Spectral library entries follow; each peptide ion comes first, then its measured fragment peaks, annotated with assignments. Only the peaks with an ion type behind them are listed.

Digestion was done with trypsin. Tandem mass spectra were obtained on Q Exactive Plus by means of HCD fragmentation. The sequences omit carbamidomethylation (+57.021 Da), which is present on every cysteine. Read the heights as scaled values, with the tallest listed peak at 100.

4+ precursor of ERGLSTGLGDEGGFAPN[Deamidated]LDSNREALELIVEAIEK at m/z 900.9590
258.143 = 9 = y2-18,
276.154 = 10 = y2,
389.237 = 8 = y3,
456.253 = 7 = b4,
460.273 = 13 = y4,
589.316 = 11 = y5,
688.384 = 16 = y6,
701.353 = 20 = b7,
718.709 = 27 = y19^3,
801.471 = 10 = y7,
814.436 = 25 = b8,
857.466 = 18 = y15^2,
871.457 = 16 = b9,
914.980 = 13 = y16^2,
971.520 = 28 = y17^2,
986.483 = 28 = b10,
1029.035 = 22 = y18^2,
1068.555 = 13 = y19-18^2,
1077.563 = 100 = y19^2,
1113.082 = 22 = y20^2,
1115.525 = 13 = b11,
1172.548 = 8 = b12,
1186.612 = 9 = y21^2,
1211.558 = 9 = b13-18,
1215.130 = 8 = y22^2,
1229.566 = 33 = b13,
1243.643 = 14 = y23^2,
1376.635 = 13 = b14,
1419.678 = 11 = a15,
1447.671 = 23 = b15
Probability: 0.98

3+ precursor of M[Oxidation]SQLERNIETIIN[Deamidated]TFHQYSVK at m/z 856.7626
438.202 = 13 = b7^2,
494.745 = 12 = b8^2,
505.257 = 17 = y8^2,
559.266 = 20 = b9^2,
562.769 = 19 = y9^2,
600.784 = 40 = b10-18^2,
609.789 = 24 = b10^2,
619.312 = 17 = y10^2,
624.334 = 14 = y5,
761.387 = 22 = y6,
875.396 = 16 = b7,
908.457 = 18 = y7,
988.483 = 16 = b8,
1009.506 = 25 = y8,
1053.528 = 12 = b9-64,
1117.524 = 20 = b9,
1124.532 = 100 = y9,
1154.573 = 12 = b10-64,
1200.560 = 21 = b10-18,
1218.575 = 33 = b10,
1237.615 = 60 = y10,
1267.657 = 12 = b11-64,
1303.668 = 10 = a11,
1331.658 = 23 = b11,
1451.743 = 11 = y12
Probability: 0.98

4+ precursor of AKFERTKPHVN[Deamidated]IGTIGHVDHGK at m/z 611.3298
171.112 = 32 = internal IG,
186.123 = 26 = y2-18,
204.134 = 46 = y2,
341.191 = 69 = y3,
346.677 = 26 = y6^2,
456.217 = 38 = y4,
476.248 = 32 = b4,
548.305 = 53 = b9^2,
555.284 = 51 = y5,
606.827 = 33 = parent-18^4,
607.076 = 42 = parent-17^4,
655.354 = 40 = b11^2,
701.374 = 25 = b19^3,
748.389 = 36 = y20^3,
749.367 = 50 = y7,
781.924 = 24 = b14-18^2,
782.419 = 32 = b14-17^2,
790.924 = 35 = b14^2,
791.425 = 54 = b14^2 isotope,
861.494 = 46 = b7,
875.979 = 56 = b16^2,
945.494 = 100 = y9-18
Probability: 0.95